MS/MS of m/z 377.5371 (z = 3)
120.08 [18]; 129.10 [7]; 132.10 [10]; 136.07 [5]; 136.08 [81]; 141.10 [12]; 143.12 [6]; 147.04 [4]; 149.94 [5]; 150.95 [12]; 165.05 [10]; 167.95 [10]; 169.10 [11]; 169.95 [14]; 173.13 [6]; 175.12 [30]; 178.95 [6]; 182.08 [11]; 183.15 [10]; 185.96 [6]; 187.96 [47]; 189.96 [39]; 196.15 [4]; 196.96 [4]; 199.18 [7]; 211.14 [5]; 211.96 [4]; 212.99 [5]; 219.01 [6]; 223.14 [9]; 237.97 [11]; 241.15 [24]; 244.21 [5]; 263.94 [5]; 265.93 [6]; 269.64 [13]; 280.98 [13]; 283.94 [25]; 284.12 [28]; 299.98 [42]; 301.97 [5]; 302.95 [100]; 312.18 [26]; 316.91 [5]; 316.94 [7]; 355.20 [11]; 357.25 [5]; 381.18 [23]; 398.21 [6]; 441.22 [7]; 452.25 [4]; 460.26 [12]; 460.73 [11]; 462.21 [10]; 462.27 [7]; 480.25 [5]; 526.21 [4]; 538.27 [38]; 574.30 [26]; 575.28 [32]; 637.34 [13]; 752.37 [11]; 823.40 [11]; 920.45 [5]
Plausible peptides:
- IPPADVPEHR	0.99
Mods: none
Chemical formula: C50H79N15O15
Precursor error: +1.3 ppm
Share of listed intensity explained: 19%
Bonds covered: 8 of 9
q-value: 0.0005
Fragment assignments: y1 = 175.12; a2 = 183.15; b2 = 211.14; y4++ = 269.64; y2 = 312.18; y3 = 441.22; y8++ = 460.73; y4 = 538.27; y5 = 637.34; y6 = 752.37; y7 = 823.40; y8 = 920.45

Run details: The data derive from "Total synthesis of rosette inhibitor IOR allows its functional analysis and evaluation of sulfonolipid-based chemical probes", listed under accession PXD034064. The protease used was trypsin.